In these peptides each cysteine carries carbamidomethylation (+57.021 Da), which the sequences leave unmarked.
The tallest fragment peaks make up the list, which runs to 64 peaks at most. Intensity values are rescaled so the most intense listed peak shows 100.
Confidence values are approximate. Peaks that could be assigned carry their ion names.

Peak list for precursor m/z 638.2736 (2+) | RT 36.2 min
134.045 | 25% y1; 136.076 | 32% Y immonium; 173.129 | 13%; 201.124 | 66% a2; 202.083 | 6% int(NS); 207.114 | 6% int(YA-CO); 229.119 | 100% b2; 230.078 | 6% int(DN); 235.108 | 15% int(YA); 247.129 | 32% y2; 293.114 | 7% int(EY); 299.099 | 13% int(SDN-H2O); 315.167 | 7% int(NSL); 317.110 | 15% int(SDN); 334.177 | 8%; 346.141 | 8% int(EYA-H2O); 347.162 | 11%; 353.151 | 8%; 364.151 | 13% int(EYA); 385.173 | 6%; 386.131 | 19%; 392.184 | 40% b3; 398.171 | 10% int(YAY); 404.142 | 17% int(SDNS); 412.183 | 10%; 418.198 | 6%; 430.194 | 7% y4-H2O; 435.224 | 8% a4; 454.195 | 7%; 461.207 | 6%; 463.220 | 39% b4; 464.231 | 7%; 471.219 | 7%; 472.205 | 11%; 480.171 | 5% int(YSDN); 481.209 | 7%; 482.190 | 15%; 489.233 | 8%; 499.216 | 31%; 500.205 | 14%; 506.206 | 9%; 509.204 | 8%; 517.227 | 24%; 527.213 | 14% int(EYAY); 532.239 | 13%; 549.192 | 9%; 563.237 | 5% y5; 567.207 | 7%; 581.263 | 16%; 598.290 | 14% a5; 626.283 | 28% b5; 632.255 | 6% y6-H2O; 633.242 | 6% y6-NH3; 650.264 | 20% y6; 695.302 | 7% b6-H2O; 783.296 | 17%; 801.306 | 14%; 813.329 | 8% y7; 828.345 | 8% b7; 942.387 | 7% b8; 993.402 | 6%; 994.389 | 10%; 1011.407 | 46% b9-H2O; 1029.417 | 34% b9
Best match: VEYAYSDNSLD
Reliability: 0.99
Lower-ranked matches: none in contention
Modified residues: none; Calculated mass: 1274.5303 Da; Mass error: +1.9 ppm; Bonds covered: 9 of 10; From protein: Max-like protein X (MLX, Q9UH92); Protein positions: 69-79; Observed mass: 1274.533 Da; Order not fixed by the main ion series: V1-E2

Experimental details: This one is from Homo sapiens. Tandem mass spectra were obtained by HCD.